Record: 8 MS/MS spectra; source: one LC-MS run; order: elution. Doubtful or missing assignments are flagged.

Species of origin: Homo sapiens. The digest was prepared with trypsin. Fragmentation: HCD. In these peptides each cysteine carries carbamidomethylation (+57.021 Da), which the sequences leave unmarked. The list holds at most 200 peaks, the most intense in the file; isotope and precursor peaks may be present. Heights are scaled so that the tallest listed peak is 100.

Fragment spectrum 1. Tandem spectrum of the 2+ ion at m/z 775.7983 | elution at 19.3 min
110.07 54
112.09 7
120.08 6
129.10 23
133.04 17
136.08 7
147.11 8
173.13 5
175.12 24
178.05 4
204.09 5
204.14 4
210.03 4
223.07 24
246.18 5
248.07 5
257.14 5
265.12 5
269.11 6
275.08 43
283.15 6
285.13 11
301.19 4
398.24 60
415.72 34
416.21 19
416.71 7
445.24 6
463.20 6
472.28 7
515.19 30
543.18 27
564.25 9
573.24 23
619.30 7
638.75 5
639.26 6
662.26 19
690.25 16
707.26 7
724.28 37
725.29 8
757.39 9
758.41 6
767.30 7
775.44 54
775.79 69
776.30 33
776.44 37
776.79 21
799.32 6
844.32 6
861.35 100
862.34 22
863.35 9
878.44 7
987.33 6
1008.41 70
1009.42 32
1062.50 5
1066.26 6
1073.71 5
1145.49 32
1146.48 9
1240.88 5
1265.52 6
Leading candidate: GGCMHFHCTQCR
Confidence in the match: 0.99
Molecular formula: C60H91N23O18S4
Organism: Homo sapiens
Interpreted peaks: imm(H) at 110.07 | imm(R-NH3) at 112.09 | imm(F) at 120.08 | imm(C(cam)) at 133.04 | y1 at 175.12 | internal-HF-CO at 257.14 | internal-MH at 269.11 | b3 at 275.08 | internal-HF at 285.13 | y3 at 463.20 | a5 at 515.19 | b5 at 543.18 | y4 at 564.25 | y8++ at 573.24 | y9++ at 638.75 | y9++ isotope at 639.26 | b6 at 690.25 | y5-NH3 at 707.26 | y5 at 724.28 | y5 isotope at 725.29 | prec++ at 775.79 | prec++ isotope at 776.30 | prec++ 2nd isotope at 776.79 | y6-NH3 at 844.32 | y6 at 861.35 | y6 isotope at 862.34 | y6 2nd isotope at 863.35 | b8 at 987.33 | y7 at 1008.41 | y7 isotope at 1009.42 | y8 at 1145.49 | y8 isotope at 1146.48

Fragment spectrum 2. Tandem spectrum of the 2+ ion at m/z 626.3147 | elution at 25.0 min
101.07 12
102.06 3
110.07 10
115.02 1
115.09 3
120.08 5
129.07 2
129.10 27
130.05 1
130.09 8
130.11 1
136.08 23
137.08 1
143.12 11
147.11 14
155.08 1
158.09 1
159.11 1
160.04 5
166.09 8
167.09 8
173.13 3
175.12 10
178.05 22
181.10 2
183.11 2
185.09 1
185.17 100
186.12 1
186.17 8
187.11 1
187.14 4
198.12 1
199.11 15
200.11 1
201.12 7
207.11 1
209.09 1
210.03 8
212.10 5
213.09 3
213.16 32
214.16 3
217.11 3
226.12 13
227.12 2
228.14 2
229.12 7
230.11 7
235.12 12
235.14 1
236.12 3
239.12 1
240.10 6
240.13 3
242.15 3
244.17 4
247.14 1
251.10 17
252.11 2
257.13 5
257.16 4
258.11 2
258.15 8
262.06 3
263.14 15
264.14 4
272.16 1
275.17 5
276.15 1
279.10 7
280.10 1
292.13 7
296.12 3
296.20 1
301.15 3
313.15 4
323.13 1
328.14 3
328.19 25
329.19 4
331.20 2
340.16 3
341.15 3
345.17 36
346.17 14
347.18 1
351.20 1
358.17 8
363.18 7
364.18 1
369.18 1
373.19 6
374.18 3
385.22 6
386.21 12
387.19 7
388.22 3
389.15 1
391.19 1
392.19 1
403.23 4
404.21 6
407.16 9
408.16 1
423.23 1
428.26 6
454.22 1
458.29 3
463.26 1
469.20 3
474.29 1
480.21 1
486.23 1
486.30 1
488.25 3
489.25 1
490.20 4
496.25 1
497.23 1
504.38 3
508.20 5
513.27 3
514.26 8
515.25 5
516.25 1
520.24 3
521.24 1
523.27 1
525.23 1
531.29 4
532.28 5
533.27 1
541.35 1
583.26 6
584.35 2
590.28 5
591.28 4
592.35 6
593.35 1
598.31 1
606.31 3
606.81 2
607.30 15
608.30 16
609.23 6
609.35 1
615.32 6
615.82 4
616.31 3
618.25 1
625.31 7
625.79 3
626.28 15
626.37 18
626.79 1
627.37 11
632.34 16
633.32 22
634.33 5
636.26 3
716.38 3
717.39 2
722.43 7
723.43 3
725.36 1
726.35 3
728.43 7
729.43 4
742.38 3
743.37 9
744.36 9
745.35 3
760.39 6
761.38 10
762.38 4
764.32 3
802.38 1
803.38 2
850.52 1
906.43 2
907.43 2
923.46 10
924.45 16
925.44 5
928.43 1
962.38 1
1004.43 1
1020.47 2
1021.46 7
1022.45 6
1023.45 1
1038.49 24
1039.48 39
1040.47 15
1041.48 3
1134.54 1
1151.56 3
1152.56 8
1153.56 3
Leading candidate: VLDYQTQ[Deamidated]QQK
Confidence in the match: 0.50
Could also be: VLDYQTQQ[Deamidated]QK 0.35; VLDYQ[Deamidated]TQQQK 0.10
The site of the modification is ambiguous.
Organism: Homo sapiens
Interpreted peaks for the leading candidate: imm(Q) at 101.07 | y1-H2O at 129.10 | y1-NH3 at 130.09 | y1-H2O isotope at 130.11 | imm(Y) at 136.08 | imm(Y) isotope at 137.08 | y1 at 147.11 | a2 at 185.17 | a2 isotope at 186.17 | b2 at 213.16 | b2 isotope at 214.16 | y2-H2O at 257.16 | y2-NH3 at 258.15 | y2 at 275.17 | b3 at 328.19 | b3 isotope at 329.19 | y3-H2O at 385.22 | y3-NH3 at 386.21 | y3 at 403.23 | internal-DYQ at 407.16 | internal-DYQ isotope at 408.16 | y7-NH3++ at 454.22 | y4-H2O at 514.26 | y4-NH3 at 515.25 | y4-NH3 isotope at 516.25 | y8++ at 520.24 | y4 at 532.28 | y5-H2O at 615.32 | y5 at 633.32 | y6-H2O at 743.37 | y6-NH3 at 744.36 | y6 at 761.38 | y6 isotope at 762.38 | y7-H2O at 906.43 | y7-NH3 at 907.43 | y7 at 924.45 | y8-H2O at 1021.46 | y8-NH3 at 1022.45 | y8 at 1039.48 | y8 isotope at 1040.47 | y8 2nd isotope at 1041.48 | y9-H2O at 1134.54 | y9 at 1152.56 | y9 isotope at 1153.56

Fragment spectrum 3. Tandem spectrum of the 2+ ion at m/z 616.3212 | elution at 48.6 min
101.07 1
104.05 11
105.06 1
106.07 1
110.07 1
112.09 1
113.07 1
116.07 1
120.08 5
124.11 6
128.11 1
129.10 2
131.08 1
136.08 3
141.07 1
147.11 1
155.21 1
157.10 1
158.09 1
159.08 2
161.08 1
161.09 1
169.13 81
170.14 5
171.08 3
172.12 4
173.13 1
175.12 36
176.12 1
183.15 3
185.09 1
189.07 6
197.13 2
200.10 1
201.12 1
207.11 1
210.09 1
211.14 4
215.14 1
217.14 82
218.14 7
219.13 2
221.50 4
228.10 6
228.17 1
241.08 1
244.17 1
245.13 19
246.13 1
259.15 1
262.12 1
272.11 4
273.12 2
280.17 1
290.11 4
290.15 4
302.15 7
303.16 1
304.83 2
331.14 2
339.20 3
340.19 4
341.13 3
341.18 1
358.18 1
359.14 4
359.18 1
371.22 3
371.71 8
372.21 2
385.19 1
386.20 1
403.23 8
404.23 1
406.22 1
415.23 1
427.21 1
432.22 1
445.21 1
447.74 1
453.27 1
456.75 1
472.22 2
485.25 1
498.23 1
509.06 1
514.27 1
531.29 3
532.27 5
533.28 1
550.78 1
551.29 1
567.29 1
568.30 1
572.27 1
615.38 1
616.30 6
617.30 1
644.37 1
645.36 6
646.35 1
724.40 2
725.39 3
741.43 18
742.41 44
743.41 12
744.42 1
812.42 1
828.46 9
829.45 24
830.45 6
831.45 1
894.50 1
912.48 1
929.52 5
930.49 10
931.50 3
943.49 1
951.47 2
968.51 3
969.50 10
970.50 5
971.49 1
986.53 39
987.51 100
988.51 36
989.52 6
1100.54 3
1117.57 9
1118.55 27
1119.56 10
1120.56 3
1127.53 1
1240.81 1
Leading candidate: IMGTSPLQ[Deamidated]IDR
Confidence in the match: 0.99
Molecular formula: C52H90N14O18S
Organism: Homo sapiens
Interpreted peaks: imm(M) at 104.05 | imm(M) isotope at 105.06 | imm(R-NH3) at 112.09 | internal-GT-CO at 131.08 | internal-GT-H2O at 141.07 | internal-SP-CO at 157.10 | y1-NH3 at 158.09 | internal-GT at 159.08 | internal-MG-CO at 161.08 | y1 at 175.12 | y1 isotope at 176.12 | internal-PL-CO at 183.15 | internal-SP at 185.09 | internal-MG at 189.07 | internal-PL at 211.14 | a2 at 217.14 | a2 isotope at 218.14 | b2 at 245.13 | b2 isotope at 246.13 | y2-NH3 at 273.12 | y2 at 290.15 | b3 at 302.15 | b3 isotope at 303.16 | internal-PLQ[Deamidated] at 340.19 | y6++ at 371.71 | y6++ isotope at 372.21 | b4-H2O at 385.19 | y3-NH3 at 386.20 | y3 at 403.23 | y3 isotope at 404.23 | y7-H2O++ at 406.22 | y7++ at 415.23 | internal-PLQ[Deamidated]I at 453.27 | y8-H2O++ at 456.75 | b5-H2O at 472.22 | y9-H2O++ at 485.25 | y4-H2O at 514.27 | y4 at 532.27 | y4 isotope at 533.28 | y10-H2O++ at 550.78 | internal-PLQ[Deamidated]ID at 568.30 | y5 at 645.36 | y6-H2O at 724.40 | y6-NH3 at 725.39 | y6 at 742.41 | y6 isotope at 743.41 | y6 2nd isotope at 744.42 | y7-NH3 at 812.42 | y7 at 829.45 | y7 isotope at 830.45 | y7 2nd isotope at 831.45 | y8-H2O at 912.48 | y8 at 930.49 | y9-H2O at 969.50 | y9-H2O isotope at 970.50 | y9 at 987.51 | y9 isotope at 988.51 | y9 2nd isotope at 989.52 | y10-H2O at 1100.54 | y10 at 1118.55 | y10 isotope at 1119.56 | y10 2nd isotope at 1120.56

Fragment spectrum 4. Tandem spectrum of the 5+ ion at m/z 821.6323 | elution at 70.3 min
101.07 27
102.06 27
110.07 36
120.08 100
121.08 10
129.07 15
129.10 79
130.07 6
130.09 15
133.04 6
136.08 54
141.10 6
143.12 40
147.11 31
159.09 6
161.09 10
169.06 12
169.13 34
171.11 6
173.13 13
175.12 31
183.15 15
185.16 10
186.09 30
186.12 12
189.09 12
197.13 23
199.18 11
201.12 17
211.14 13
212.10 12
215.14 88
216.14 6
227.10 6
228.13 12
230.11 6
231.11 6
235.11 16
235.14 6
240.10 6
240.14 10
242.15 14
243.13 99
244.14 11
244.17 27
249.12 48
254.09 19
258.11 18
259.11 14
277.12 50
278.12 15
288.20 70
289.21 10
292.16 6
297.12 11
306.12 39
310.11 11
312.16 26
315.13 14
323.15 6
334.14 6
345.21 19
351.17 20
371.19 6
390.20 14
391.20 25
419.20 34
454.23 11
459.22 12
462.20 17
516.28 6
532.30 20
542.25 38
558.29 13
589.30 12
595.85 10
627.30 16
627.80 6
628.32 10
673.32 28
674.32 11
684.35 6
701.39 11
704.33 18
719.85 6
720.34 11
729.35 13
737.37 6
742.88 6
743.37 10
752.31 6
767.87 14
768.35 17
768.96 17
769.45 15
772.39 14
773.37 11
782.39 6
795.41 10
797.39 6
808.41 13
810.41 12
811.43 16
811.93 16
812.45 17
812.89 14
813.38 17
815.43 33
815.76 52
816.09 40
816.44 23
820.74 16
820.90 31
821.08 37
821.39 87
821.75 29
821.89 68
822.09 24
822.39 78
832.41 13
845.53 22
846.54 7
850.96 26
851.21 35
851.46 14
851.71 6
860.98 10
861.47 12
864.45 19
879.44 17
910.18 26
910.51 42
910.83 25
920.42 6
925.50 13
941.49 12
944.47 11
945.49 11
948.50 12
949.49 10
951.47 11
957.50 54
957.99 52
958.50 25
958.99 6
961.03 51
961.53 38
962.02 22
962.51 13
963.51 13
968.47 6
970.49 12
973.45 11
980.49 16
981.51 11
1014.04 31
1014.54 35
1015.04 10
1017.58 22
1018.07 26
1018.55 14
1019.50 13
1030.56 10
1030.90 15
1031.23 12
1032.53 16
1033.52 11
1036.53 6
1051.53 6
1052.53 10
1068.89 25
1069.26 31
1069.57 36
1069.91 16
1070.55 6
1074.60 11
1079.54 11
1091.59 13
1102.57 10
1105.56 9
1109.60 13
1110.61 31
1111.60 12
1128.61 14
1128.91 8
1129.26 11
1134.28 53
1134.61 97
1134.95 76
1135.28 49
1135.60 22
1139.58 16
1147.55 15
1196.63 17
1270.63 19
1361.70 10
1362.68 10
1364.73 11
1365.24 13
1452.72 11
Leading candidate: IEFEGQPVDFVDPNKQNLIAEVSTKDVKVYGKGNPTK
Confidence in the match: 0.90
Molecular formula: C184H291N47O59
Organism: Homo sapiens
Interpreted peaks: imm(Q) at 101.07 | imm(E) at 102.06 | imm(F) at 120.08 | imm(F) isotope at 121.08 | y1-H2O at 129.10 | y1-NH3 at 130.09 | imm(Y) at 136.08 | y1 at 147.11 | a2 at 215.14 | a2 isotope at 216.14 | b2 at 243.13 | b2 isotope at 244.14 | internal-EGQ-H2O at 297.12 | internal-PVD at 312.16 | internal-EGQ at 315.13 | internal-FEG at 334.14 | y3 at 345.21 | b3 at 390.20 | internal-PVDF at 459.22 | internal-FEGQ at 462.20 | y5 at 516.28 | internal-PVDFV at 558.29 | y11++ at 595.85 | internal-PVDFVD at 673.32 | internal-PVDFVD isotope at 674.32 | y7 at 701.39 | b6 at 704.33 | y15++ at 811.43 | y15++ isotope at 811.93 | y16++ at 860.98 | y8 at 864.45 | y25+++ at 910.18 | y25+++ isotope at 910.51 | y17++ at 925.50 | y26+++ at 948.50 | y18++ at 961.03 | y18++ isotope at 961.53 | y18++ 2nd isotope at 962.02 | y19++ at 1017.58 | y28+++ at 1030.56 | y28+++ isotope at 1030.90 | y28+++ 2nd isotope at 1031.23 | y29+++ at 1068.89 | y10-NH3 at 1074.60 | y31+++ at 1134.28 | y31+++ isotope at 1134.61 | y31+++ 2nd isotope at 1134.95 | y31+++ 3rd isotope at 1135.28 | y25++ at 1364.73

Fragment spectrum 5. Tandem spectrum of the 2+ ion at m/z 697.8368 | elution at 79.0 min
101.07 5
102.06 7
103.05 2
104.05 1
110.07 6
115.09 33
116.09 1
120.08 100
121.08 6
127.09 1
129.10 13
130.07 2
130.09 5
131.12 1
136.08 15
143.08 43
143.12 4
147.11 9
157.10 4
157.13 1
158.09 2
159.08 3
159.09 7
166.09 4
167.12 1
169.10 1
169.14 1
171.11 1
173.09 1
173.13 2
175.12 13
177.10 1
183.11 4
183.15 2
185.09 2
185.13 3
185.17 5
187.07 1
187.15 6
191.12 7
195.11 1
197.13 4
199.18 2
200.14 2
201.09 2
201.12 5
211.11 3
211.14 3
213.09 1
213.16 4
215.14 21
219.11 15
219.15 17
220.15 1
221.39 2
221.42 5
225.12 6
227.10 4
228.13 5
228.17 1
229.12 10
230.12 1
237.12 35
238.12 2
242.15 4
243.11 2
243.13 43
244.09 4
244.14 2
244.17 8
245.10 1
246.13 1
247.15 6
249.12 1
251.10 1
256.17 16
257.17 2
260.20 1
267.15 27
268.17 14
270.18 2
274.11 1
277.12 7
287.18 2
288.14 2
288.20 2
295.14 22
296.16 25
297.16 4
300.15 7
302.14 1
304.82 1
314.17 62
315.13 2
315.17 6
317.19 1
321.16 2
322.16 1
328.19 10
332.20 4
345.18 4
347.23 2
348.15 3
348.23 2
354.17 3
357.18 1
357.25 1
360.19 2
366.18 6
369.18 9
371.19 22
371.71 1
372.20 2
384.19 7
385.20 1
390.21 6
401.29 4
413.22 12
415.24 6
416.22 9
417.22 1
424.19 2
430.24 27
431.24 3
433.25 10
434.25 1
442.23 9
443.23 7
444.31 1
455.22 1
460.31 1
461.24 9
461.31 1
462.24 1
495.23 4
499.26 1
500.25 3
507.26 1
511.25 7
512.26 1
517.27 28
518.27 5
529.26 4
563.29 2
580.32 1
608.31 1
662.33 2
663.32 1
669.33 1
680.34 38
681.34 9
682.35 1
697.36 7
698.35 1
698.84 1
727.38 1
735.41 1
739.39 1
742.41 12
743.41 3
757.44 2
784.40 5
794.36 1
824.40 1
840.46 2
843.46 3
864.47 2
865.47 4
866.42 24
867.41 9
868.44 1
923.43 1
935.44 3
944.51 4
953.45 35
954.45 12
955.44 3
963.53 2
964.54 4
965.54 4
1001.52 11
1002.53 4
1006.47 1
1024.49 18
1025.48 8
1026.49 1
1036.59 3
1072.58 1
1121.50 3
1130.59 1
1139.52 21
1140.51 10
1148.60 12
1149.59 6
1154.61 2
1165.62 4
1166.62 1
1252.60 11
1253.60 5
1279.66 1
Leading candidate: [Carbamyl]-VLDASWYSPGTR
Confidence in the match: 0.99
Molecular formula: C62H91N17O20
Organism: Homo sapiens
Interpreted peaks: a1 at 115.09 | a1 isotope at 116.09 | imm(Y) at 136.08 | b1 at 143.08 | y1-NH3 at 158.09 | imm(W) at 159.09 | y1 at 175.12 | a2 at 228.17 | b2 at 256.17 | b2 isotope at 257.17 | internal-LDA at 300.15 | internal-YSP at 348.15 | b3 at 371.19 | b3 isotope at 372.20 | y4-NH3 at 413.22 | y4 at 430.24 | y4 isotope at 431.24 | b4 at 442.23 | y5-H2O at 499.26 | y5-NH3 at 500.25 | b5-H2O at 511.25 | b5-H2O isotope at 512.26 | y5 at 517.27 | y5 isotope at 518.27 | b5 at 529.26 | y6-H2O at 662.33 | y6 at 680.34 | y6 isotope at 681.34 | y7 at 866.42 | y7 isotope at 867.41 | y8-H2O at 935.44 | y8 at 953.45 | y8 isotope at 954.45 | y8 2nd isotope at 955.44 | y9 at 1024.49 | y9 isotope at 1025.48 | y9 2nd isotope at 1026.49 | y10-H2O at 1121.50 | y10 at 1139.52 | y10 isotope at 1140.51 | y11 at 1252.60 | y11 isotope at 1253.60

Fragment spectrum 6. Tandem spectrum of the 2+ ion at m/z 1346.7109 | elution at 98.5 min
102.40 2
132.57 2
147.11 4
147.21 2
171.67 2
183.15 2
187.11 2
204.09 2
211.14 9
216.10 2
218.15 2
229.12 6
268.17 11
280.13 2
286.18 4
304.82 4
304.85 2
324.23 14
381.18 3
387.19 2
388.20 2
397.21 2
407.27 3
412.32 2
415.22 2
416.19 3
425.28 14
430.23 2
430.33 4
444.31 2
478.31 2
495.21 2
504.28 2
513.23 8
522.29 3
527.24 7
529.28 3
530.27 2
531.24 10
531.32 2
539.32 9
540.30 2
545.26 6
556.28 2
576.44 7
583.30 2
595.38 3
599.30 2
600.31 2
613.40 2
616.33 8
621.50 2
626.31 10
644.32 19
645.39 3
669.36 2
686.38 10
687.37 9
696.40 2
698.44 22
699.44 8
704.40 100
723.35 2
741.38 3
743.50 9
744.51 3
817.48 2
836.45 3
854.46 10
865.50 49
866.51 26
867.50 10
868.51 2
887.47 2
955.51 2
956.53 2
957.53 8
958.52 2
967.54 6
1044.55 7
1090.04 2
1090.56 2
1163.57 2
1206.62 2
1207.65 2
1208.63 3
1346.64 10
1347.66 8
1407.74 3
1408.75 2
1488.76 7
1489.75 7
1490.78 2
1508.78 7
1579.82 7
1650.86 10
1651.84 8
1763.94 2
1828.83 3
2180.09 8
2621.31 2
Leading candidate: VSVVEPGNFIAATSLYSPESIQ[Deamidated]AIAK
Confidence in the match: 0.85
Molecular formula: C122H194N28O40
Organism: Homo sapiens
Interpreted peaks: y1 at 147.11 | b2 at 187.11 | y2 at 218.15 | b3-H2O at 268.17 | b3 at 286.18 | y5 at 531.32 | y9 at 957.53 | y9 isotope at 958.52 | y10 at 1044.55 | y13 at 1407.74 | y14-H2O at 1490.78 | y14 at 1508.78 | y15 at 1579.82 | y16 at 1650.86 | y17 at 1763.94

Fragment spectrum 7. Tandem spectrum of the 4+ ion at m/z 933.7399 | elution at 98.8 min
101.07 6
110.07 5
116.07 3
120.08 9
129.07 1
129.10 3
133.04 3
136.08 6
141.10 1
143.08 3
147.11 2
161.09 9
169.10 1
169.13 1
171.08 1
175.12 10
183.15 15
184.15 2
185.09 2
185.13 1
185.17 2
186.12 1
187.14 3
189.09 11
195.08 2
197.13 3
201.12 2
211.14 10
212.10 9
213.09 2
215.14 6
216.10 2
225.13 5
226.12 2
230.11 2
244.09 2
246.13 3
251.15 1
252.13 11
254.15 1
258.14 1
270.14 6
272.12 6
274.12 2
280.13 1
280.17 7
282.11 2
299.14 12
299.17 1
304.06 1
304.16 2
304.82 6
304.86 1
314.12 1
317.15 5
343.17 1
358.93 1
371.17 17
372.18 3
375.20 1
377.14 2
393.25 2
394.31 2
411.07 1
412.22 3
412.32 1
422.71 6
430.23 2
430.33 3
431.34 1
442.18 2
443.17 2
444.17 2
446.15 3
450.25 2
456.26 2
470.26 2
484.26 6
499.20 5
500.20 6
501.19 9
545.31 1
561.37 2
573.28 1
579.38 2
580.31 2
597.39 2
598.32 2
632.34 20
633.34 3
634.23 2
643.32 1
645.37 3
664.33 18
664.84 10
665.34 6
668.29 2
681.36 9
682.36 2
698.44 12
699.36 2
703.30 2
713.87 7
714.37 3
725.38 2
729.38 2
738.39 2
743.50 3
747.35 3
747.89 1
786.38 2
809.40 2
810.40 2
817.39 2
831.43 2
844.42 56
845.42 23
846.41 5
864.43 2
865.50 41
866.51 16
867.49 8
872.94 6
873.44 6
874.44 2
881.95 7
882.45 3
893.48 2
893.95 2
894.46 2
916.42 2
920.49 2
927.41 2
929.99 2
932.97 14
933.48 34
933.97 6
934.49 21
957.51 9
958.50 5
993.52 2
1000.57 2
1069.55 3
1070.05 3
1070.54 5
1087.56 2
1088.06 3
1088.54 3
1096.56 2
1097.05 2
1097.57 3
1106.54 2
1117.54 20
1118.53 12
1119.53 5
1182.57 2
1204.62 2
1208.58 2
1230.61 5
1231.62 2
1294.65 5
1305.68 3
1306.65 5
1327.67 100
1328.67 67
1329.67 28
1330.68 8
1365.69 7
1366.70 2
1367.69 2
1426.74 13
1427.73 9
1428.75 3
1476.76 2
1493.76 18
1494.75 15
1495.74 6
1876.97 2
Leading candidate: STTDNDIALLHLAQPATLSQTIVPICLPDSGLAER via the M+1 peak
Confidence in the match: 0.90
Molecular formula: C161H268N44O55S
Organism: Homo sapiens
Interpreted peaks: imm(Q) at 101.07 | imm(H) at 110.07 | imm(C(cam)) at 133.04 | internal-PA-CO at 141.10 | a2 at 161.09 | internal-PA at 169.10 | internal-VP-CO at 169.13 | b2-H2O at 171.08 | y1 at 175.12 | internal-PI-CO at 183.15 | internal-PI-CO isotope at 184.15 | internal-PD-CO at 185.09 | internal-IA at 185.13 | internal-TL-CO at 187.14 | b2 at 189.09 | internal-VP at 197.13 | internal-LS at 201.12 | internal-PI at 211.14 | internal-QT-H2O at 212.10 | internal-PD at 213.09 | internal-TL at 215.14 | internal-SQ at 216.10 | internal-QP at 226.12 | internal-QT at 230.11 | internal-IC-CO at 246.13 | internal-LH at 251.15 | internal-PAT-H2O at 252.13 | internal-SGL at 258.14 | internal-PAT at 270.14 | b3-H2O at 272.12 | internal-IC at 274.12 | internal-SQT-H2O at 299.14 | y2 at 304.16 | internal-SQT at 317.15 | internal-PIC at 371.17 | internal-PIC isotope at 372.18 | y3 at 375.20 | y8++ at 422.71 | internal-TLSQ at 430.23 | internal-TDND at 446.15 | internal-HLAQ at 450.25 | internal-PATLS at 470.26 | internal-PICL at 484.26 | b5-H2O at 501.19 | y5 at 545.31 | internal-PATLSQ at 598.32 | y6 at 632.34 | y6 isotope at 633.34 | b6 at 634.23 | y12++ at 664.33 | y12++ isotope at 664.84 | y12++ 2nd isotope at 665.34 | y13++ at 713.87 | b14-H2O++ at 738.39 | y7 at 747.35 | b16++ at 831.43 | y8 at 844.42 | y8 isotope at 845.42 | b17-H2O++ at 872.94 | b17-H2O++ isotope at 873.44 | b17++ at 881.95 | b17++ isotope at 882.45 | b18-NH3++ at 929.99 | y9 at 957.51 | b21-H2O++ at 1087.56 | b21-H2O++ isotope at 1088.06 | b21++ at 1096.56 | b21++ isotope at 1097.05 | y10 at 1117.54 | y11 at 1230.61 | y11 isotope at 1231.62 | b12 at 1294.65 | y12 at 1327.67 | y12 isotope at 1328.67 | y12 2nd isotope at 1329.67 | y12 3rd isotope at 1330.68 | b13 at 1365.69 | b13 isotope at 1366.70 | b13 2nd isotope at 1367.69 | y13 at 1426.74 | b14-NH3 at 1476.76 | b14 at 1493.76

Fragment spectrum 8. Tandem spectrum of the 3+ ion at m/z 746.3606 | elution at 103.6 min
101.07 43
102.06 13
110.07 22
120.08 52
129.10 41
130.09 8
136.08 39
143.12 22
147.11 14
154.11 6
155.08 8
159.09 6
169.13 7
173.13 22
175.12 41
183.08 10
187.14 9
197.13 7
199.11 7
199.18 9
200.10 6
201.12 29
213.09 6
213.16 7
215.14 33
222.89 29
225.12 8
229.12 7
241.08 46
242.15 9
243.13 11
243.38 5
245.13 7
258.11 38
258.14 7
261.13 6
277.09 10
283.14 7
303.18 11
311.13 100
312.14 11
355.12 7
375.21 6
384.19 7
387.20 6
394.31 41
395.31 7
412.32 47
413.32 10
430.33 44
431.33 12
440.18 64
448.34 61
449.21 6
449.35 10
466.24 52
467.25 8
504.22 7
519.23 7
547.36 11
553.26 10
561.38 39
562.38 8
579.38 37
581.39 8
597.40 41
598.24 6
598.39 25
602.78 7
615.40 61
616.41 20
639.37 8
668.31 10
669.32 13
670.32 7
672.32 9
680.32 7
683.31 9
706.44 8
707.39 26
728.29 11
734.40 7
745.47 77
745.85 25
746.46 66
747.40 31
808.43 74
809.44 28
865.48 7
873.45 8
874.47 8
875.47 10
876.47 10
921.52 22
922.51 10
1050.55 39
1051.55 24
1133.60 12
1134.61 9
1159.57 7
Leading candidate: Q[Deamidated]AQELEENLMELTQIYQR
Confidence in the match: 0.40
Could also be: QAQELEEN[Deamidated]LMELTQIYQR 0.35; QAQ[Deamidated]ELEENLMELTQIYQR 0.05
The site of the modification is ambiguous.
Organism: Homo sapiens
Interpreted peaks for the leading candidate: imm(Q) at 101.07 | a1 at 102.06 | imm(Y) at 136.08 | y1 at 175.12 | b2-H2O at 183.08 | y2 at 303.18 | b3-H2O at 311.13 | b3-H2O isotope at 312.14 | b4-H2O at 440.18 | y3-NH3 at 449.21 | y3 at 466.24 | y3 isotope at 467.25 | b5-H2O at 553.26 | y5 at 707.39 | y6 at 808.43 | y6 isotope at 809.44 | y7 at 921.52 | y8 at 1050.55 | y8 isotope at 1051.55